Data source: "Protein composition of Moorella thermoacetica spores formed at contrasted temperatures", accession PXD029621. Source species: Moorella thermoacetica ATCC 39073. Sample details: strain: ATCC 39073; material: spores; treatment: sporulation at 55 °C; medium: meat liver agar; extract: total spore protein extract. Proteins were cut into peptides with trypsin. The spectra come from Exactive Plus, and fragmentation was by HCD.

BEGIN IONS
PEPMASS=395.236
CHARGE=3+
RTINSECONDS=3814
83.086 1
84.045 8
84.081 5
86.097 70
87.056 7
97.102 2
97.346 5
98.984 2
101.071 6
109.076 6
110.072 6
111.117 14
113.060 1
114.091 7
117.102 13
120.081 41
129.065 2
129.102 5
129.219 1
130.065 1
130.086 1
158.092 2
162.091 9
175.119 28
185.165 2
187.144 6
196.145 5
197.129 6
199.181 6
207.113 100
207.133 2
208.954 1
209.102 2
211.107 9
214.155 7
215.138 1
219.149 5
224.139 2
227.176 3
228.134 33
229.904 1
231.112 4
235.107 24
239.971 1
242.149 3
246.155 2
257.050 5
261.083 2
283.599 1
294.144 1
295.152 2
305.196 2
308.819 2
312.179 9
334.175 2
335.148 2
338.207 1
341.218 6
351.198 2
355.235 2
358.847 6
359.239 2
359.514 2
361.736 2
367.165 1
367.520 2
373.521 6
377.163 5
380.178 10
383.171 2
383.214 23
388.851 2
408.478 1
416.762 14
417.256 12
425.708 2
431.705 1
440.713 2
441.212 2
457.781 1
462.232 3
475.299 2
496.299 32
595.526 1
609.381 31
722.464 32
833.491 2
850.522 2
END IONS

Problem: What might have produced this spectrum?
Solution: SFVQILLAHR
Confidence: 99%

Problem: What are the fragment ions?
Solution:
207.113: a2
86.097: imm(L/I)
120.081: imm(F)
228.134: internal VQ
496.299: y4
722.464: y6
609.381: y5
175.119: y1
235.107: b2
383.214: y3
417.256: y7-17^2+
312.179: y2
84.045: imm(Q-17)
214.155: internal QI-28
199.181: internal IL-28
341.218: internal VQI
101.071: imm(Q)
110.072: imm(H)
242.149: internal QI
227.176: internal IL
462.232: b4
334.175: b3
355.235: internal QIL
833.491: y7-17
295.152: y2-17
850.522: y7
209.102: internal AH
361.736: y6^2+
305.196: y5^2+
158.092: y1-17
475.299: y8^2+

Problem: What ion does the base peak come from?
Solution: The peak at m/z 207.113 is assigned to a2, which represents the first 2 residues (SF), charge 1+, minus CO.

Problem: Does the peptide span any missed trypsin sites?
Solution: No missed sites.

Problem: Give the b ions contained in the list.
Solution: b2, b3 and b4.